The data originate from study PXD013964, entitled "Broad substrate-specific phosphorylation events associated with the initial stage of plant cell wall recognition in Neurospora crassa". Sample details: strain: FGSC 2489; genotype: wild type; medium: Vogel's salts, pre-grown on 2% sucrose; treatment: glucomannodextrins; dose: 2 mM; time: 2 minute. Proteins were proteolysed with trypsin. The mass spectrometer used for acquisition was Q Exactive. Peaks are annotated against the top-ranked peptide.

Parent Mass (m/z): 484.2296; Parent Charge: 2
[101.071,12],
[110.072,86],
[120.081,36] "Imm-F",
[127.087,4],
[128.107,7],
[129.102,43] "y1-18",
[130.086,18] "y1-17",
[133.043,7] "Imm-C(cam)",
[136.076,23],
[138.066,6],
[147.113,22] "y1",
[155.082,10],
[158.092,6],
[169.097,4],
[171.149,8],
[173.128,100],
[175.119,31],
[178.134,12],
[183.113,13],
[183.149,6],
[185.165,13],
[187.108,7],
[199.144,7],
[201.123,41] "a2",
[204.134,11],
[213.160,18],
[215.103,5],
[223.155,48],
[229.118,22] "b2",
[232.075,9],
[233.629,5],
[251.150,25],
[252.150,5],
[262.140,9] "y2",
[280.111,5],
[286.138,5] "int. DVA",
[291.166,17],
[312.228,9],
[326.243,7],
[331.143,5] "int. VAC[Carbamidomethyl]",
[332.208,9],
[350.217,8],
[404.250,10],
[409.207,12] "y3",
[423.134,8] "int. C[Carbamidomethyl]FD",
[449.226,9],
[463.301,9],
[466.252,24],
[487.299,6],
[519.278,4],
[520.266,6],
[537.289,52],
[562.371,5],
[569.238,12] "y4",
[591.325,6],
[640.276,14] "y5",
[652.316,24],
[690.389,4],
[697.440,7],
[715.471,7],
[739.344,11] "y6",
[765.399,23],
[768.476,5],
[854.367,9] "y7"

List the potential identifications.
- IDVAC[Carbamidomethyl]FDK (confidence 0.99)

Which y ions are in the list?
y1, y2, y3, y4, y5, y6 and y7.

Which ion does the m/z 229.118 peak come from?
It is b2 at m/z 229.118: the first 2 residues (ID), charge 1+.